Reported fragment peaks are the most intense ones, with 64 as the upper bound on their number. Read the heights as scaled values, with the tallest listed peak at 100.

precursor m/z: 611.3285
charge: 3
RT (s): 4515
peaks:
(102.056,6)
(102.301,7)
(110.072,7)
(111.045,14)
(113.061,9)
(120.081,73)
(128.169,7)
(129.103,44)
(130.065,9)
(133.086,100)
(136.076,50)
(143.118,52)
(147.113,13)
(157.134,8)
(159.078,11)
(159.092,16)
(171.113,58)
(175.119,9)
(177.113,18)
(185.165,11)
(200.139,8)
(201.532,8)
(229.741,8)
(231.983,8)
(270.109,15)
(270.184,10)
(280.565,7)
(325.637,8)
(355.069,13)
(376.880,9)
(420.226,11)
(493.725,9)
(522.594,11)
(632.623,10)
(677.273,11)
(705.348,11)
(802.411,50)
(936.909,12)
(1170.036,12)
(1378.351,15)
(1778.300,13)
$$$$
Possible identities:
- AVVLDGFTLNPGDLSWK	probable, 90%
Chemical formula: C85H130N20O25 | Calculated mass: 1830.9516 Da | Error: +6.6 ppm | Cleavages seen: 5 of 16 | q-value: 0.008 | Source protein: Glycerate dehydrogenase (HMPREF9195_02296, A0AA87TE26) | Neutral mass: 1830.964 Da | Order not shown by the fragments: A1-V2, L4-N10, P11-L14, S15-W16
Annotation:
120.081: immonium F
129.103: y1-H2O
143.118: a2
147.113: y1
159.092: immonium W
171.113: b2
270.109: int. PGD
270.184: b3
420.226: y3
802.411: y7

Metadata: Recorded for this sample: material: cell pellet. Digestion of the proteins employed trypsin. Acquired on Q Exactive.